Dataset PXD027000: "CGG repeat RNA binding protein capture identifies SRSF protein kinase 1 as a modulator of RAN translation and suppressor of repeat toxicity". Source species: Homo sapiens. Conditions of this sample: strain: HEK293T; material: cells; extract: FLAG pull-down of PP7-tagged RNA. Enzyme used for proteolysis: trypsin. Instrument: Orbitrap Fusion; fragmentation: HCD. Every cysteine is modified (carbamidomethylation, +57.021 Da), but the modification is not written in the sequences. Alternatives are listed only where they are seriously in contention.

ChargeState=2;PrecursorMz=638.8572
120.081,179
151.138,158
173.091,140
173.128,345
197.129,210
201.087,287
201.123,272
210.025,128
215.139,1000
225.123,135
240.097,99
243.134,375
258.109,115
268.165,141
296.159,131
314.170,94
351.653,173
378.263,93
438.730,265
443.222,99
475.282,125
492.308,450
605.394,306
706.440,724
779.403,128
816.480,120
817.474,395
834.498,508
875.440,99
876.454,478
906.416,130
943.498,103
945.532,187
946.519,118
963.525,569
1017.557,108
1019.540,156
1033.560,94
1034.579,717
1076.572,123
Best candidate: ELAEQTLNNIK[Label:2H(4)] [very high]
Mods: a SILAC label on K11 | Bond coverage: 8 of 10 | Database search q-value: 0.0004 | Protein: ATP-dependent RNA helicase DDX1 (DDX1, Q92499) | Protein positions: 297-307 | Observed mass: 1275.700 Da | Order taken from the database: E1-L2, N9-I10
Assigned peaks:
| m/z | ion |
|---|---|
| 215.139 | a2+ |
| 706.440 | y6+ |
| 1034.579 | y9+ |
| 834.498 | y7+ |
| 492.308 | y4+ |
| 817.474 | y7-NH3+ |
| 243.134 | b2+ |
| 605.394 | y5+ |
| 201.087 | AE internal |
| 945.532 | y8-H2O+ |
| 151.138 | y1+ |
| 173.091 | AE-CO internal |
| 225.123 | b2-H2O+ |
| 296.159 | b3-H2O+ |
| 475.282 | y4-NH3+ |
| 816.480 | y7-H2O+ |
| 946.519 | y8-NH3+ |
| 258.109 | EQ internal |
| 1017.557 | y9-NH3+ |
| 443.222 | TLNN internal |
| 240.097 | EQ-H2O internal |
| 314.170 | b3+ |
| 378.263 | y3+ |